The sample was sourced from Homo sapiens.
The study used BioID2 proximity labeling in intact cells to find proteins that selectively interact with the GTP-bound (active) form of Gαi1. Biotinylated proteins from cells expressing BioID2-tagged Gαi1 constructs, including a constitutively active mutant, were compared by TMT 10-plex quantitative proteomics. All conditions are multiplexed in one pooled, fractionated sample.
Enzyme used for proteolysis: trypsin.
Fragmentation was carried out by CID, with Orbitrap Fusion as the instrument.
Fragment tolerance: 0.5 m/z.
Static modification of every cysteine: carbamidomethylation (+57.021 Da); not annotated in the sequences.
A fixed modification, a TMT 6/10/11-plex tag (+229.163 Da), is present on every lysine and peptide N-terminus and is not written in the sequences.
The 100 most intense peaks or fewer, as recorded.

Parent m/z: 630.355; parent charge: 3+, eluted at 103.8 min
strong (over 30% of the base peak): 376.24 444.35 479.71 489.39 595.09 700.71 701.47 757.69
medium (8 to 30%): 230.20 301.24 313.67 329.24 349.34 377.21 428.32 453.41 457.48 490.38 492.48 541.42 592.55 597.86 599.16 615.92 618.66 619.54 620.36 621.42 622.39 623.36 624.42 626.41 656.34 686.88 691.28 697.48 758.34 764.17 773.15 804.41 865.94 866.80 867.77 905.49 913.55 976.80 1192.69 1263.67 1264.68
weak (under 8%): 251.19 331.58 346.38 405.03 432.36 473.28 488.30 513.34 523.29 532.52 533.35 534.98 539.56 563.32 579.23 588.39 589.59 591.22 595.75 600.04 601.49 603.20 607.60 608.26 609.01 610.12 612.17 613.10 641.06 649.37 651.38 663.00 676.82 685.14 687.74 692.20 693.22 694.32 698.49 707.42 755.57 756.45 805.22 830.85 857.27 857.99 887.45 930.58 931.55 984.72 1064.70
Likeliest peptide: DQFALTASEAHLK [very high, 99%]
Mods: only the fixed ones | Calculated mass: 1888.0460 Da | Share of listed intensity explained: 49% | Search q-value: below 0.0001 | Taxon: Homo sapiens | Order not shown by the fragments: S8-E9
Marked peaks: y4++ = 349.34, y1 = 376.24, y1 M+1 = 377.21, b6-H2O++ = 444.35, b6++ = 453.41, y6++ = 457.48, b2 = 473.28, b7-H2O++ = 479.71, y2 = 489.39, y2 M+1 = 490.38, b3 = 620.36, prec-H2O+++ = 624.42, y3 = 626.41, b4 = 691.28, b4 M+1 = 692.20, y4 = 697.48, y4 M+1 = 698.49, b11++ = 700.71, b12++ = 757.69, y12++ = 773.15, b5 = 804.41, b5 M+1 = 805.22, b6 = 905.49, y6 = 913.55, y7 = 984.72, b9 = 1192.69, b10 = 1263.67, b10 M+1 = 1264.68